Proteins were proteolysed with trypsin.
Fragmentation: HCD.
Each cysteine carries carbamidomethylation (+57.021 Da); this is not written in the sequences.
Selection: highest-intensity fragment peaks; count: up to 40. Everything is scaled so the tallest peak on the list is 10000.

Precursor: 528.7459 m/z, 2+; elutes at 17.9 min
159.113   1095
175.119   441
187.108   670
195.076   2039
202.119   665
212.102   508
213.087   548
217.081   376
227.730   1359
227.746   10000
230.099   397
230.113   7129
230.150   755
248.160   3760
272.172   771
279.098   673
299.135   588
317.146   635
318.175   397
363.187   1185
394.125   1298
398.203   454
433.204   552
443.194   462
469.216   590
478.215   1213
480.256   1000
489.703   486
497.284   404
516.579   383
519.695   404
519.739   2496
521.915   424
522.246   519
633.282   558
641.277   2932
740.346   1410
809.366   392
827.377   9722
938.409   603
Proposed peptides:
1. TQSVYDDTK	near certain, 99%
Calculated mass: 1055.4771 Da | Matched intensity: 66% | Bonds covered: 6 of 8 | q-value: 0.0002 | Observed mass: 1055.477 Da
Assigned peaks:
* 248.160 = y2
* 363.187 = y3
* 478.215 = y4
* 641.277 = y5
* 740.346 = y6
* 827.377 = y7
* 230.113 = b2
* 317.146 = b3
* 230.150 = y2-H2O
* 809.366 = y7-H2O
* 938.409 = y8-NH3
* 469.216 = y8-H2O²⁺
* 212.102 = b2-H2O
* 213.087 = b2-NH3
* 299.135 = b3-H2O
* 398.203 = b4-H2O
* 202.119 = a2
* 519.739 = precursor-H2O²⁺
* 159.113 = internal SV-CO
* 187.108 = internal SV
* 217.081 = internal DT
* 279.098 = internal YD
* 394.125 = internal YDD